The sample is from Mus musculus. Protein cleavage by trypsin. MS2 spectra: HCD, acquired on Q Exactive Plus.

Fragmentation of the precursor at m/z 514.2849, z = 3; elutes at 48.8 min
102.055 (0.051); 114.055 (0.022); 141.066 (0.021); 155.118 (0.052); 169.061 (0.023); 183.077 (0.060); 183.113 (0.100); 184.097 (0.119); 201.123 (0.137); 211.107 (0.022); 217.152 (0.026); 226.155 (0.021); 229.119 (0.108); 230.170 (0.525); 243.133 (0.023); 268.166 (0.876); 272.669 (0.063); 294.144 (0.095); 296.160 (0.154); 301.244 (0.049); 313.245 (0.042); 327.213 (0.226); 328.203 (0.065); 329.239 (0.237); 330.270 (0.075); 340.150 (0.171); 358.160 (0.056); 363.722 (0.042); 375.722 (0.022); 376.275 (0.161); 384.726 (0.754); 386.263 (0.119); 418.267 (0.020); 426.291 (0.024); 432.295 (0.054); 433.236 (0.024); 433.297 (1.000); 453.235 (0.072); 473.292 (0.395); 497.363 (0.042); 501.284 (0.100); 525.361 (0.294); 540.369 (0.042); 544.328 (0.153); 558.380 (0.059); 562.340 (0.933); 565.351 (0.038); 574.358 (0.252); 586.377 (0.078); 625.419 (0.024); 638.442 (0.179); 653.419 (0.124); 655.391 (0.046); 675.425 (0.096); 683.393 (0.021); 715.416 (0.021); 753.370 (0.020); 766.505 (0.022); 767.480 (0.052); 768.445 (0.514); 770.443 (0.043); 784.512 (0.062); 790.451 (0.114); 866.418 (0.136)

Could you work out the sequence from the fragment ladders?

The precursor's neutral mass is 1539.833 Da, given m/z 514.2849 and charge 3+.

Beginning at water plus a proton (19.018), read the y ions from the C-terminus:
y1 376.275: +357.257 = K(+229.16)
y2 433.297: +57.022 = G
y3 562.340: +129.043 = E
y4 675.425: +113.085 = L/I
y5 790.451: +115.026 = D
MH+ exceeds the last y ion by 750.39, corresponding to a gap that this step does not resolve

Starting from a proton (1.007), the b series reads from the N-terminus:
b1 114.055: +113.048 = A with the terminal +42.01
b? 866.418: +752.363 = a gap that this step does not resolve

From b 114.055, y 790.451 and the neutral mass: 637.34 = a gap that this step does not resolve

Sequence with mass gaps: [Acetyl]-A<gap 637.34>DLEGK[TMT6plex]. Read L as L or I.

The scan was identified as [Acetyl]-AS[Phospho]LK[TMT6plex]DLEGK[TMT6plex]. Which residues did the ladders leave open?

637.34 = S[Phospho]LK[TMT6plex] (calculated 637.340)
Peptide mass: 1539.832 Da (calculated).

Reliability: very strong
Matched peaks: 376.275 is y1, 433.297 is y2, 217.152 is y2++, 562.340 is y3, 675.425 is y4, 790.451 is y5, 574.358 is y6++, 114.055 is b1, 866.418 is b5, 544.328 is y3-H2O, 272.669 is y3-H2O++, 565.351 is y6-H2O++, 183.077 is b2-H3PO4, 296.160 is b3-H3PO4, 653.419 is b4-H3PO4, 327.213 is b4-H3PO4++, 768.445 is b5-H3PO4, 384.726 is b5-H3PO4++, 201.123 is internal DL-CO, 229.119 is internal DL, 243.133 is internal LE, 340.150 is internal DLE-H2O, 358.160 is internal DLE, 473.292 is internal K[TMT6plex]D, 586.377 is internal LK[TMT6plex]D, 715.416 is internal K[TMT6plex]DLE, 753.370 is internal S[Phospho]LK[TMT6plex]D, 102.055 is immonium E, 230.170 is tag ion